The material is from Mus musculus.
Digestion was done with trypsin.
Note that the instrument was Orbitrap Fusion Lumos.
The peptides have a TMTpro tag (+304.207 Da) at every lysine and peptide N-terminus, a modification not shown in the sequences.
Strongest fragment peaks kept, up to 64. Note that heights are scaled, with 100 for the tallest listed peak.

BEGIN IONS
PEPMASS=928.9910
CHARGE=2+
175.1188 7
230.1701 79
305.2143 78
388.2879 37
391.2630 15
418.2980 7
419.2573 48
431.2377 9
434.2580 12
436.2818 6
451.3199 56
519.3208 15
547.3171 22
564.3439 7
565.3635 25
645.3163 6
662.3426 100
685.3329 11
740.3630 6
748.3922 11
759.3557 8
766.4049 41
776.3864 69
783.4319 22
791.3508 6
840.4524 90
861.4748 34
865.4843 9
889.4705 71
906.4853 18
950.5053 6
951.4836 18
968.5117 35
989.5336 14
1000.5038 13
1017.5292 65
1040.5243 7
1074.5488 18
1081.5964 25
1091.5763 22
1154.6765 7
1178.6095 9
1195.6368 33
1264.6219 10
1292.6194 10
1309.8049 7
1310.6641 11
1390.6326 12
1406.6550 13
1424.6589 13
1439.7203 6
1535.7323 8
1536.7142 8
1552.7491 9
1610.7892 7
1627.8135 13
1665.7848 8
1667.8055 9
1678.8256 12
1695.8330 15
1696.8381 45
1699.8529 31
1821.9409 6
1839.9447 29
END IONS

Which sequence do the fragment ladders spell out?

A precursor at m/z 928.9910 with charge 2+ means a neutral mass of 1855.967 Da.

y ions, from the C-terminus, starting at water plus a proton (19.018):
y1 451.3199: +432.3021 = K(+304.21)
y2 565.3635: +114.0436 = N
y? 783.4319: +218.0684 = tentatively A + M(+15.99), or M + S, order unknown
y? 840.4524: +57.0205 = G
y? 968.5117: +128.0593 = Q
y? 1081.5964: +113.0847 = L/I
y? 1195.6368: +114.0404 = N
y? 1310.6641: +115.0273 = D
Subtracting the last y ion from MH+: 546.31 = tentatively N + Q, after taking off the terminal +304.21, order unknown

b series, reading in from the N-terminus, initial value a proton (1.007):
b1 419.2573: +418.2500 = N with the terminal +304.21
b2 547.3171: +128.0598 = Q
b3 662.3426: +115.0255 = D
b4 776.3864: +114.0438 = N
b5 889.4705: +113.0841 = L/I
b6 1017.5292: +128.0587 = Q
b7 1074.5488: +57.0196 = G
b? 1292.6194: +218.0706 = tentatively A + M(+15.99), or M + S, order unknown
b? 1406.6550: +114.0356 = N
Last b ion to whole peptide (MH+, less water): 432.31 = K(+304.21)

Putting the steps together: NQDNLQG<218.0706>NK. This is not a full sequence. Mass does not tell L from I, so L stands for either.

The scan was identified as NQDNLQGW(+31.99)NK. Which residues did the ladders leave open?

218.0706 = W(+31.99) (calculated 218.069)
Whole peptide: calculated 1855.967 Da, measured 1855.967.

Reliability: 90%
Labelled peaks: 305.2143 [tag ion] | 391.2630 [a1] | 419.2573 [b1] | 451.3199 [y1] | 519.3208 [a2] | 547.3171 [b2] | 565.3635 [y2] | 645.3163 [b3-NH3] | 662.3426 [b3] | 748.3922 [a4] | 759.3557 [b4-NH3] | 766.4049 [y3-NH3] | 776.3864 [b4] | 783.4319 [y3] | 840.4524 [y4] | 861.4748 [a5] | 889.4705 [b5] | 951.4836 [y5-NH3] | 968.5117 [y5] | 989.5336 [a6] | 1000.5038 [b6-NH3] | 1017.5292 [b6] | 1074.5488 [b7] | 1081.5964 [y6] | 1178.6095 [y7-NH3] | 1195.6368 [y7] | 1264.6219 [a8] | 1292.6194 [b8] | 1310.6641 [y8] | 1406.6550 [b9]